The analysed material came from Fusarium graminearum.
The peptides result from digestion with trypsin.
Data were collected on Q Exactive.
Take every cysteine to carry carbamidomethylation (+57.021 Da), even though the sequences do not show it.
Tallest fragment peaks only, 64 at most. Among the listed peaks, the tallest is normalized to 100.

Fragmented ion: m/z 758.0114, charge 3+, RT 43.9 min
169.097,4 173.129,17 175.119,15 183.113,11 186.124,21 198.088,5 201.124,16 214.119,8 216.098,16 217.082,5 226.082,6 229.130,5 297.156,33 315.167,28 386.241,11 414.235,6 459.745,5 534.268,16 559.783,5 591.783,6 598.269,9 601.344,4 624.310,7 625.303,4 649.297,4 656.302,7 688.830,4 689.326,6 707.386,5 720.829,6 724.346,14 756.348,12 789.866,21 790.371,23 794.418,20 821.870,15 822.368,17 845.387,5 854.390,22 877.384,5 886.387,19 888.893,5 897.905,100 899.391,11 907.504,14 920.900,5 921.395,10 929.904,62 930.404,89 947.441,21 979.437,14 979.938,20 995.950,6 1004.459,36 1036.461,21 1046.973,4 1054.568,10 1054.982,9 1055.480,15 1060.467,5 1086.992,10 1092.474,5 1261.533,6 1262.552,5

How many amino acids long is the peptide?
Length: 19 residues.

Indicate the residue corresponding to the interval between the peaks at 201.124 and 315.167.
Gap 114.043: asparagine (N), residue mass 114.043.

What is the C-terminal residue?
R, arginine.

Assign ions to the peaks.
175.119 is y1+, 598.269 is y4+, 591.783 is y9++, 656.302 is y10++, 720.829 is y11++, 756.348 is y12++, 821.870 is y13++, 886.387 is y14++, 929.904 is y15++, 979.437 is y16++, 1036.461 is y17++, 1086.992 is y18++, 201.124 is b2+, 315.167 is b3+, 414.235 is b4+, 534.268 is y4-CH4SO+, 649.297 is y5-CH4SO+, 559.783 is y9-CH4SO++, 624.310 is y10-CH4SO++, 688.830 is y11-CH4SO++, 724.346 is y12-CH4SO++, 789.866 is y13-CH4SO++, 854.390 is y14-CH4SO++, 877.384 is y14-H2O++, 897.905 is y15-CH4SO++, 920.900 is y15-H2O++, 921.395 is y15-NH3++, 947.441 is y16-CH4SO++, 1004.459 is y17-CH4SO++, 1054.982 is y18-CH4SO++, 183.113 is b2-H2O+, 297.156 is b3-H2O+, 173.129 is a2+, 386.241 is a4+, 689.326 is y11-CH4SO++ M+1, 790.371 is y13-CH4SO++ M+1, 822.368 is y13++ M+1, 930.404 is y15++ M+1, 979.938 is y16++ M+1, 1055.480 is y18-CH4SO++ M+1

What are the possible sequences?
VTNVSEMAEEAELRDM(ox)FER (prob. 99%)

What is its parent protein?
Eukaryotic translation initiation factor 3 subunit G (TIF35, A0A2H3HAH5, Gibberella zeae), residues 217 to 235.

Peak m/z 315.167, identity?
The ion at m/z 315.167 is b3+, corresponding to the first 3 residues (VTN), charge 1+.